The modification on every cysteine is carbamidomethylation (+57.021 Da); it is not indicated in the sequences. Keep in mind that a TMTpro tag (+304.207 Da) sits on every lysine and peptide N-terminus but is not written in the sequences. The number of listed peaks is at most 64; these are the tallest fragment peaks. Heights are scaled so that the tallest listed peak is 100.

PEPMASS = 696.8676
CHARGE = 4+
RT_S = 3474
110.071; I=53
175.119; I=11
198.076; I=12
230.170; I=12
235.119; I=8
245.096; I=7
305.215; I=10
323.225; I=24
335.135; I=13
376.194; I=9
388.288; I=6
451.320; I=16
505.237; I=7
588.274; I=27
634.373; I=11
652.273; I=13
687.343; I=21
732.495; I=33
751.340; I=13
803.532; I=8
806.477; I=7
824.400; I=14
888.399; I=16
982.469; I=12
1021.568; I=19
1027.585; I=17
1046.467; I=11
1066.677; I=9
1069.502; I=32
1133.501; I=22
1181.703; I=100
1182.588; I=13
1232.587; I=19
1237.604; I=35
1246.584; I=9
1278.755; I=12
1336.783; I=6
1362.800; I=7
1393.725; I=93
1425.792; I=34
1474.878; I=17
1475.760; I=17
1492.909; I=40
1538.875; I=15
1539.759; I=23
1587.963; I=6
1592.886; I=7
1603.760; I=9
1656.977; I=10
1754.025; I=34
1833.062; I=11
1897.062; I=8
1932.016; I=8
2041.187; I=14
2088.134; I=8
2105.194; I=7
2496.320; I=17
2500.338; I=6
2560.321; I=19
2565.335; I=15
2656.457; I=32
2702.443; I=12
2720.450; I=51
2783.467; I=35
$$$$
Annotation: 175.12 y1 +R | 376.19 y4 +GSG | 505.24 y5 +E | 652.27 y6 +M(+15.99) | 751.34 y7 +V | 888.40 y8 +H | 1046.47 y10 +GT | 1133.50 y11 +S | 1246.58 y12 +L | 1603.76 y15 +PM(+15.99)L | 634.37 b3 +TLD | 1066.68 b4 +K | 1181.70 b5 +D | 1278.76 b6 +P | 1425.79 b7 +M(+15.99) | 1538.88 b8 +L | 1897.06 b12 | 588.27 y6-CH4SO | 687.34 y7-CH4SO | 824.40 y8-CH4SO | 982.47 y10-CH4SO | 1069.50 y11-CH4SO | 1182.59 y12-CH4SO | 1539.76 y15-CH4SO | 1474.88 b8-CH4SO | 1587.96 b9-CH4SO | 1833.06 b12-CH4SO | 110.07 imm H | 305.22 tag ion
Putative IDs:
1. TLDKDPM(+15.99)LLSGTHVM(+15.99)EGSGR | 99%
PTMs: oxidation on M7 and oxidation on M15; Chemical formula: C105[13C]14H200N28[15N]4O39S2; Calculated monoisotopic mass: 2783.4443 Da; Precursor mass error: -1.1 ppm; Explained intensity: 45%; Bond coverage: 14 of 19; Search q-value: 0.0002; Residues the ladder does not order: T1-D3, G11-T12, G17-G19

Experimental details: Species of origin: Rattus norvegicus. Conditions of this sample: material: hippocampus; time: young adult (8 weeks old at start); tmt mix: ethanol gavage and water gavage rats; fraction: 2. The digestion used trypsin. The instrument used was Q Exactive HF.